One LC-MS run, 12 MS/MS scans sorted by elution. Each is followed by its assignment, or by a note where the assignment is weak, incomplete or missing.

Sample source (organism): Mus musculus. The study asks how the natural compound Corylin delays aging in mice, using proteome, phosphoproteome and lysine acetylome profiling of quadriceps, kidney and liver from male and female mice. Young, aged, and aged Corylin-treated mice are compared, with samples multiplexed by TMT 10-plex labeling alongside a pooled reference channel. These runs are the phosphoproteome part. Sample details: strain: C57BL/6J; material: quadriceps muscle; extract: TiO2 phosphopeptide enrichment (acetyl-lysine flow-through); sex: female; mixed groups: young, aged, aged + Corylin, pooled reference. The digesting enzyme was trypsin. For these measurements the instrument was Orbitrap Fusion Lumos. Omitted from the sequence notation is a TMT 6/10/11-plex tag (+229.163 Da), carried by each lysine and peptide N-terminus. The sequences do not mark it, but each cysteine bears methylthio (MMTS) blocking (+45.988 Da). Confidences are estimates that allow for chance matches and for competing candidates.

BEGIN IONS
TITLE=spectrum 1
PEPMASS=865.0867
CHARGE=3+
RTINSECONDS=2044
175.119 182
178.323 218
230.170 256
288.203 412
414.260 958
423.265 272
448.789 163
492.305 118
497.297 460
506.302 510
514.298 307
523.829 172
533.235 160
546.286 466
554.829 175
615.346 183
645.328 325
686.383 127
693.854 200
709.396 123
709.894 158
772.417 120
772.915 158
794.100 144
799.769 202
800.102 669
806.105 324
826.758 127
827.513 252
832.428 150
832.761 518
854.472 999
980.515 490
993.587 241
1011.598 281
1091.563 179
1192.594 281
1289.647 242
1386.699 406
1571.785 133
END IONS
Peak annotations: y_1 = 175.119, y_2 = 288.203, y_4 = 514.298, y_5 = 615.346, y_6 = 686.383, y_8 = 854.472, y_10-H3PO4 = 980.515, y_12-H3PO4 = 1192.594, y_13-H3PO4 = 1289.647, y_13-H3PO4(2+) = 645.328, y_14-H3PO4 = 1386.699, y_14-H3PO4(2+) = 693.854, b_4-H3PO4 = 827.513, b_4-H3PO4(2+) = 414.260, b_6-H3PO4 = 1011.598, b_6-H2O = 1091.563, b_6-H3PO4(2+) = 506.302, b_6-H2O(2+) = 546.286, b_7-H3PO4(2+) = 554.829, b_10-H3PO4(2+) = 709.396, parent-H3PO4(3+) = 832.428, tag ion = 230.170, b_10-H3PO4(2+)+i = 709.894
Best candidate: GNKS(+79.97)PSPPPDGS(+79.97)PAATPEIR
Assignment confidence: likely
Alternatives: GNKSPS(+79.97)PPPDGS(+79.97)PAATPEIR [long shot]

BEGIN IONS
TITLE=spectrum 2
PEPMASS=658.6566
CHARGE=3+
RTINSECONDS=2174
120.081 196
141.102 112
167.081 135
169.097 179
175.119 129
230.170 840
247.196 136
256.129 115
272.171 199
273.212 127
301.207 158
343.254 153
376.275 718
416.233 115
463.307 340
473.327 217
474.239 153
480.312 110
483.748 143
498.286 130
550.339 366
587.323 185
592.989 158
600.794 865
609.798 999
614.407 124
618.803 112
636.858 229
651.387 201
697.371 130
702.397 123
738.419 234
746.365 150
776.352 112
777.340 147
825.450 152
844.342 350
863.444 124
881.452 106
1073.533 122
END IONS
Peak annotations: y_1 = 376.275, y_2 = 463.307, y_3 = 550.339, y_4 = 651.387, y_5 = 738.419, y_6 = 825.450, b_6-H2O = 844.342, b_7-H3PO4 = 863.444, imm(F) = 120.081, tag ion = 230.170
Best candidate: SSS(+79.97)FGSVSTSSTSSK
Assignment confidence: long shot
Alternatives: SS(+79.97)SFGSVSTSSTSSK [long shot]; S(+79.97)SSFGSVSTSSTSSK [long shot]; SSSFGSVS(+79.97)TSSTSSK [long shot]

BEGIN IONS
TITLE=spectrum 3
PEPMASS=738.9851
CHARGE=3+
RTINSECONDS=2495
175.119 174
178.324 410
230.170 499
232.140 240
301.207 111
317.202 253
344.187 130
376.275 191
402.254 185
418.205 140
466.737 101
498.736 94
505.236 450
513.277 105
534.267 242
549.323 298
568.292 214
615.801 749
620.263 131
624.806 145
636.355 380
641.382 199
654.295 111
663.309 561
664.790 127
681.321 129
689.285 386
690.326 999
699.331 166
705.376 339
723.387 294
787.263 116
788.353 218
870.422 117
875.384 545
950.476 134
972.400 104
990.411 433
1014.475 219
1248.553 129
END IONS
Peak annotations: y_1 = 175.119, y_2 = 232.140, y_4 = 418.205, y_5 = 505.236, y_6 = 620.263, y_7 = 787.263, b_1 = 301.207, b_2 = 402.254, b_3 = 549.323, b_4 = 636.355, b_5 = 723.387, b_6 = 870.422, b_8 = 1014.475, y_7-H3PO4 = 689.285, y_8-H3PO4 = 788.353, y_9-H3PO4 = 875.384, y_10-H3PO4 = 990.411, b_5-H2O = 705.376, b_8-CH4SO = 950.476, tag ion = 230.170
Best candidate: ATFSSM(+15.99)SGLDSVS(+79.97)DSGEGR
Assignment confidence: near certain
Mass error: -0.7 ppm | Bonds covered: 13 of 18

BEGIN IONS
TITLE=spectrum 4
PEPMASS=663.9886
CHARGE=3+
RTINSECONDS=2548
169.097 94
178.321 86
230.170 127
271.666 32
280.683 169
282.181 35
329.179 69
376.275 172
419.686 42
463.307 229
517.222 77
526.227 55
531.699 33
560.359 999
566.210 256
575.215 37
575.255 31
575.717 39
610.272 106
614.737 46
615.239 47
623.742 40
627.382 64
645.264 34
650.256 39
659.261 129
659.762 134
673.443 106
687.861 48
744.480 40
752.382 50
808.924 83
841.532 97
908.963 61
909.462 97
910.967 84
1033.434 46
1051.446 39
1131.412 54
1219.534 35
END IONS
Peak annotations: y_1 = 376.275, y_2 = 463.307, y_3 = 560.359, y_3(2+) = 280.683, y_4 = 673.443, y_5 = 744.480, y_6 = 841.532, b_7(2+) = 531.699, b_8(2+) = 575.215, b_9(2+) = 623.742, b_10(2+) = 659.261, b_3-H3PO4(2+) = 271.666, b_4-H3PO4(2+) = 329.179, b_5-H2O(2+) = 419.686, b_8-H3PO4 = 1051.446, b_8-H2O = 1131.412, b_8-H3PO4(2+) = 526.227, b_8-H2O(2+) = 566.210, b_9-H2O(2+) = 614.737, b_10-H3PO4 = 1219.534, b_10-H3PO4(2+) = 610.272, b_10-H2O(2+) = 650.256, internal PA = 169.097, internal PAL = 282.181, tag ion = 230.170, b_8(2+)+i = 575.717, b_9-H2O(2+)+i = 615.239, b_10(2+)+i = 659.762
Best candidate: RSS(+79.97)DTCGSPALPSK
Assignment confidence: toss-up
Alternatives: RS(+79.97)SDTCGSPALPSK [long shot]

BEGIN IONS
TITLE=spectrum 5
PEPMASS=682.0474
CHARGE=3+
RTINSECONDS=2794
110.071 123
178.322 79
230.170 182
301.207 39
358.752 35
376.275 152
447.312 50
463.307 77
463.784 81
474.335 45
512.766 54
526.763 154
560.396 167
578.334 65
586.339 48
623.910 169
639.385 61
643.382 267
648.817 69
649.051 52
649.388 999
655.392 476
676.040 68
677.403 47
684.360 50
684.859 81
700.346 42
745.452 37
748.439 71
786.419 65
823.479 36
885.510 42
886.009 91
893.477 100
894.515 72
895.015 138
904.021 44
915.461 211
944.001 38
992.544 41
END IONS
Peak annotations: y_1 = 376.275, y_4(2+) = 474.335, y_7(2+) = 623.910, y_9(2+) = 745.452, b_1 = 301.207, y_2-NH3(2+) = 358.752, y_11-H3PO4(2+) = 823.479, b_5-H3PO4 = 700.346, parent-H3PO4(3+) = 649.388, parent-H2O(3+) = 676.040, tag ion = 230.170
Best candidate: ASS(+79.97)QDGLETLKK
Assignment confidence: toss-up
Alternatives: AS(+79.97)SQDGLETLKK [toss-up]

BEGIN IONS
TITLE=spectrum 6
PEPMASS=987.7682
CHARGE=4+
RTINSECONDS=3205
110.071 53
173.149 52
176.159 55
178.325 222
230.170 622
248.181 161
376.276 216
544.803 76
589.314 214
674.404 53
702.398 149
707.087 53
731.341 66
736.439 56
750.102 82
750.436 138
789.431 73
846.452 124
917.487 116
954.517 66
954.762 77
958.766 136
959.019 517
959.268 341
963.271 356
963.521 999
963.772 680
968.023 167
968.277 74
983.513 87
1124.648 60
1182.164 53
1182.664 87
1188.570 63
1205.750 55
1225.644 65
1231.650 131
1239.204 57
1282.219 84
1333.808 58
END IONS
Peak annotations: y_1 = 376.276, y_6 = 1205.750, y_7 = 1333.808, y_11(3+) = 707.087, y_12(2+) = 1124.648, y_12(3+) = 750.102, y_13(2+) = 1182.164, y_15(2+) = 1282.219, b_4 = 589.314, b_5 = 702.398, b_6 = 789.431, b_7 = 846.452, b_8 = 917.487, b_11-H3PO4 = 1188.570, a_5 = 674.404, parent-H3PO4(4+) = 963.271, parent-NH3(4+) = 983.513, imm(H) = 110.071, tag ion = 230.170, y_12(3+)+i = 750.436, parent-H3PO4(4+)+i = 963.521, parent-H3PO4(4+)+2i = 963.772, y_13(2+)+i = 1182.664
Best candidate: TGSNISGASS(+79.97)DVSLDEQYKHQLEETKK
Assignment confidence: toss-up
Alternatives: TGSNISGAS(+79.97)SDVSLDEQYKHQLEETKK [toss-up]; TGSNISGASSDVS(+79.97)LDEQYKHQLEETKK [long shot]

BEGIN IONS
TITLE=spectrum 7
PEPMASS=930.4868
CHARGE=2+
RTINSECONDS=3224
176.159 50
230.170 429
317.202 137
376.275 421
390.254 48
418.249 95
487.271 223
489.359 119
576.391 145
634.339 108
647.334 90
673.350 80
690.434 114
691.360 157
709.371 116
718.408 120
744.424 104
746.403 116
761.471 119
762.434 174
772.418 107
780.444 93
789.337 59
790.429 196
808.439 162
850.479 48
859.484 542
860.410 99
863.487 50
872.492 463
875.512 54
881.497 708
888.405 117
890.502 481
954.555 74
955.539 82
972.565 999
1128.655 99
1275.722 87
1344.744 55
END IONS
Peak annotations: y_1 = 376.275, y_2 = 489.359, y_3 = 576.391, y_4 = 690.434, y_5 = 761.471, y_6 = 875.512, y_7 = 972.565, y_9 = 1128.655, y_10 = 1275.722, b_1 = 317.202, b_2 = 418.249, b_5 = 789.337, b_6 = 888.405, y_7-H2O = 954.555, y_7-NH3 = 955.539, y_11-H3PO4 = 1344.744, b_3-H3PO4 = 487.271, b_4-H3PO4 = 634.339, b_5-H3PO4 = 691.360, b_6-H3PO4 = 790.429, a_2 = 390.254, a_6 = 860.410, parent-H3PO4(2+) = 881.497, tag ion = 230.170
Best candidate: STS(+79.97)FGVPNANSIK
Assignment confidence: near certain
Mass error: -0.3 ppm | Bonds covered: 12 of 12

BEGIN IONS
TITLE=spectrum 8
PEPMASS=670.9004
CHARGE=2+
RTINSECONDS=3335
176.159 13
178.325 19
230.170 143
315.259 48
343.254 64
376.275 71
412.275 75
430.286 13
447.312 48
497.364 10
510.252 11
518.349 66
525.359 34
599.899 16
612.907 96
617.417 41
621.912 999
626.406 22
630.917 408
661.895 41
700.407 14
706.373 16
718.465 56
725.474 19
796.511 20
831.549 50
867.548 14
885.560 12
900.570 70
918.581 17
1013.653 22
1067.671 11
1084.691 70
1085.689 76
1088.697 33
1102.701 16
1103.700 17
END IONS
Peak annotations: y_1 = 376.275, y_2 = 447.312, y_3 = 518.349, y_4 = 617.417, y_5 = 718.465, y_6 = 831.549, b_1 = 343.254, b_2 = 510.252, y_2-NH3 = 430.286, y_7-H3PO4 = 900.570, b_2-H3PO4 = 412.275, b_3-H3PO4 = 525.359, b_4-H3PO4 = 626.406, b_4-H2O = 706.373, b_5-H3PO4 = 725.474, b_6-H3PO4 = 796.511, b_7-H3PO4 = 867.548, a_1 = 315.259, parent-H3PO4(2+) = 621.912, parent-H2O(2+) = 661.895, tag ion = 230.170
Best candidate: IS(+79.97)LTVAAK
Assignment confidence: near certain
Mass error: -1.5 ppm | Bonds covered: 7 of 7

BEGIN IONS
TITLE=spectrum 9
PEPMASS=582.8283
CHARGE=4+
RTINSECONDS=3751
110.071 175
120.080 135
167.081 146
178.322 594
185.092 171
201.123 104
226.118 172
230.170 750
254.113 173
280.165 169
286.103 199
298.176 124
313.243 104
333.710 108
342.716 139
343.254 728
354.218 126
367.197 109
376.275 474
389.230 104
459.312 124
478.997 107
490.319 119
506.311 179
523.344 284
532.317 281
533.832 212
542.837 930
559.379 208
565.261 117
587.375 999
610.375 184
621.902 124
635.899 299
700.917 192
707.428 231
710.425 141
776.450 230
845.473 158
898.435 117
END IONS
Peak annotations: y_1 = 376.275, y_2 = 523.344, y_3 = 610.375, y_4 = 707.428, y_4(2+) = 354.218, b_1 = 343.254, b_3 = 587.375, b_7(2+) = 635.899, y_5-H3PO4 = 776.450, a_3 = 559.379, internal PS-H2O = 167.081, internal PS = 185.092, internal PQ = 226.118, internal TK = 459.312, imm(F) = 120.080, tag ion = 230.170
Best candidate: LPFPQTKPSS(+79.97)PSFK
Assignment confidence: very likely
Alternatives: LPFPQTKPS(+79.97)SPSFK [long shot]
Mass error: -2.5 ppm | Bonds covered: 7 of 13

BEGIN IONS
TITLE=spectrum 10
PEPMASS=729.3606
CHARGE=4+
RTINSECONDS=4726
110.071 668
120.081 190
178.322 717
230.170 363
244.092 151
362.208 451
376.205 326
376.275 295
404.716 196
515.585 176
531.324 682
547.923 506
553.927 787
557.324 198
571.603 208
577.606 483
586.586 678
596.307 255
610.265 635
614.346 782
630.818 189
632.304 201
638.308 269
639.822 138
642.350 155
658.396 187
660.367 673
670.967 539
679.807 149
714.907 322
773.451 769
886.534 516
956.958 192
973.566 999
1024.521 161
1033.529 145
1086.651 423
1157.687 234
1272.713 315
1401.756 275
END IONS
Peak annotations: y_5 = 531.324, y_6 = 660.367, y_7 = 773.451, y_8 = 886.534, y_9 = 973.566, y_10 = 1086.651, y_11 = 1157.687, y_12 = 1272.713, y_13 = 1401.756, b_4 = 557.324, b_5 = 614.346, b_6(2+) = 376.205, b_7(2+) = 404.716, b_16(3+) = 586.586, b_17(3+) = 610.265, y_6-H2O = 642.350, y_21-H3PO4(2+) = 1033.529, b_12-H3PO4(2+) = 596.307, b_13-H3PO4(2+) = 639.822, b_13-H2O(2+) = 679.807, imm(H) = 110.071, tag ion = 230.170
Best candidate: QGAAGHGGGS(+79.97)SLSHEDALSLLEGLVSR
Assignment confidence: toss-up
Alternatives: QGAAGHGGGSS(+79.97)LSHEDALSLLEGLVSR [toss-up]; QGAAGHGGGSSLS(+79.97)HEDALSLLEGLVSR [long shot]

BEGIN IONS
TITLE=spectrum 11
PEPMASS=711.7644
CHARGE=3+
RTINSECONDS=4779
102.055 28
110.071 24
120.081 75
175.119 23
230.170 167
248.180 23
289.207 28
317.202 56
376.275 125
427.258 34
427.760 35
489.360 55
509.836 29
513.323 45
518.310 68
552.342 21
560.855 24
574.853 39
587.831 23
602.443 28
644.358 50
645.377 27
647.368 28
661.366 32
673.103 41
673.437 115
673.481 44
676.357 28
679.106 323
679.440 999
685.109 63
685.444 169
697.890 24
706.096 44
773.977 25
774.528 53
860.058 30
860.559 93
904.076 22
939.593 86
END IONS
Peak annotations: y_1 = 376.275, y_2 = 489.360, y_3 = 602.443, y_4 = 673.481, y_5 = 774.528, b_1 = 317.202, b_3 = 513.323, b_6(2+) = 427.258, y_14-H3PO4(2+) = 860.058, b_8-H3PO4(2+) = 518.310, b_9-H3PO4(2+) = 574.853, b_13-H3PO4(2+) = 773.977, a_1 = 289.207, parent-H3PO4(3+) = 679.106, parent-NH3(3+) = 706.096, tag ion = 230.170, b_6(2+)+i = 427.760
Best candidate: SPVPSRLS(+79.97)LLTAILK
Assignment confidence: very likely
Alternatives: SPVPS(+79.97)RLSLLTAILK [long shot]
Mass error: -1.2 ppm | Bonds covered: 8 of 14

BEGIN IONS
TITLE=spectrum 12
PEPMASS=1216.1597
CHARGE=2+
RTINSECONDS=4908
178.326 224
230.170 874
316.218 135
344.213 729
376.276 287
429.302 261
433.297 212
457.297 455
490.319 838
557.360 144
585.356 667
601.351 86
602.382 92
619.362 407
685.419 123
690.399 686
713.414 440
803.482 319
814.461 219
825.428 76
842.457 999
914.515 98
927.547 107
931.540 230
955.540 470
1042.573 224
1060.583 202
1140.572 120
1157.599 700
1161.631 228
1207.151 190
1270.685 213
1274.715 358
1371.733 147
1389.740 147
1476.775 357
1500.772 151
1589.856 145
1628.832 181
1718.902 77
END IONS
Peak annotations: y_1 = 376.276, y_2 = 433.297, y_3 = 490.319, y_4 = 619.362, y_5 = 690.399, y_6 = 803.482, y_7 = 931.540, y_8 = 1060.583, y_9 = 1161.631, y_10 = 1274.715, y_11 = 1389.740, y_12 = 1476.775, y_13 = 1589.856, y_14 = 1718.902, b_1 = 344.213, b_2 = 457.297, b_3 = 585.356, b_4 = 713.414, b_5 = 842.457, b_6 = 955.540, b_7 = 1042.573, b_8 = 1157.599, b_9 = 1270.685, b_10 = 1371.733, b_11 = 1500.772, b_12 = 1628.832, y_4-H2O = 601.351, y_7-NH3 = 914.515, b_5-NH3 = 825.428, b_8-NH3 = 1140.572, a_1 = 316.218, a_2 = 429.302, a_3 = 557.360, a_4 = 685.419, a_5 = 814.461, a_6 = 927.547, parent-H2O(2+) = 1207.151, tag ion = 230.170
Best candidate: NLQQEISDLTEQIAEGGK
Assignment confidence: near certain
Mass error: +1.7 ppm | Bonds covered: 17 of 17